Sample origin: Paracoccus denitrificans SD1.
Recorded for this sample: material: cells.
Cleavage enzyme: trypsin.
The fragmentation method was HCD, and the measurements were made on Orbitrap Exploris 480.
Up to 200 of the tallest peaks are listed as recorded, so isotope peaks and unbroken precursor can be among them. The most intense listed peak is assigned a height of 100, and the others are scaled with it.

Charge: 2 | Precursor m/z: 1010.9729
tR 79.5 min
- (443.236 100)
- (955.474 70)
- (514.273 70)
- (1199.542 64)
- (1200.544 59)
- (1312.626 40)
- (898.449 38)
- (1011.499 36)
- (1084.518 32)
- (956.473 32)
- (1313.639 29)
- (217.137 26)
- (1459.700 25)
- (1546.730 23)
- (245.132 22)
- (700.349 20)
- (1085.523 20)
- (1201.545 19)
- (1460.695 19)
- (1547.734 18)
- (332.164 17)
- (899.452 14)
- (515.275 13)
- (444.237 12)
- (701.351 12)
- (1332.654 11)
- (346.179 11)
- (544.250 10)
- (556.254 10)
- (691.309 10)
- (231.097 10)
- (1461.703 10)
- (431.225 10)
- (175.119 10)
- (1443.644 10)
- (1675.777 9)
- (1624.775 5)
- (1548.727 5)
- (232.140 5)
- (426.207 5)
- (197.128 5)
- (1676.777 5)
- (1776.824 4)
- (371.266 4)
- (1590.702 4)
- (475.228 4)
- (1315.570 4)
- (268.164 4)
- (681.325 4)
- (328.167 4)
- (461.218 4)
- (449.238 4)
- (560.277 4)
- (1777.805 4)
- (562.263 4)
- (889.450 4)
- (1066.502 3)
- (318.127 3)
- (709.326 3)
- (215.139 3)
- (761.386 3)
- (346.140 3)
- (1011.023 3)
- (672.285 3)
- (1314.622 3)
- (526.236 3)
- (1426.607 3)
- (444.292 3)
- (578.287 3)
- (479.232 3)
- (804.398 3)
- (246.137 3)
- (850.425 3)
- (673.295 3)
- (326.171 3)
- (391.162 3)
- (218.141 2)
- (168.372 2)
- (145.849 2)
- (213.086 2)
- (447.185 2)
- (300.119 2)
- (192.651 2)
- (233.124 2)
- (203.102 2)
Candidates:
- MLTESFLDEGPTWAPNGR: 0.99
Formula: C89H133N23O29S
Error: -2.4 ppm
Bonds covered: 15 of 17
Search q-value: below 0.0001
Protein match: Tol-Pal system protein TolB (tolB, A1AZV4)
Protein's organism: Paracoccus denitrificans
Residues whose order the peaks leave open: M1-L2, P11-T12
Annotated peaks: 175.119 is y1; 197.128 is LT-H2O internal; 203.102 is TE-CO internal; 213.086 is TE-H2O internal; 215.139 is LT internal; 217.137 is a2; 218.141 is a2 iso1; 231.097 is TE internal; 232.140 is y2; 245.132 is b2; 246.137 is b2 iso1; 300.119 is TES-H2O internal; 318.127 is TES internal; 328.167 is b3-H2O; 346.179 is b3; 426.207 is y4-NH3; 443.236 is y4; 444.237 is y4 iso1; 475.228 is b4; 514.273 is y5; 515.275 is y5 iso1; 544.250 is b5-H2O; 681.325 is a6; 691.309 is b6-H2O; 700.349 is y6; 701.351 is y6 iso1; 709.326 is b6; 804.398 is b7-H2O; 898.449 is y8; 899.452 is y8 iso1; 955.474 is y9; 956.473 is y9 iso1; 1066.502 is y10-H2O; 1084.518 is y10; 1085.523 is y10 iso1; 1199.542 is y11; 1200.544 is y11 iso1; 1201.545 is y11 iso2; 1312.626 is y12; 1313.639 is y12 iso1; 1459.700 is y13; 1460.695 is y13 iso1; 1461.703 is y13 iso2; 1546.730 is y14; 1547.734 is y14 iso1; 1548.727 is y14 iso2; 1675.777 is b15; 1676.777 is b15 iso1; 1776.824 is y16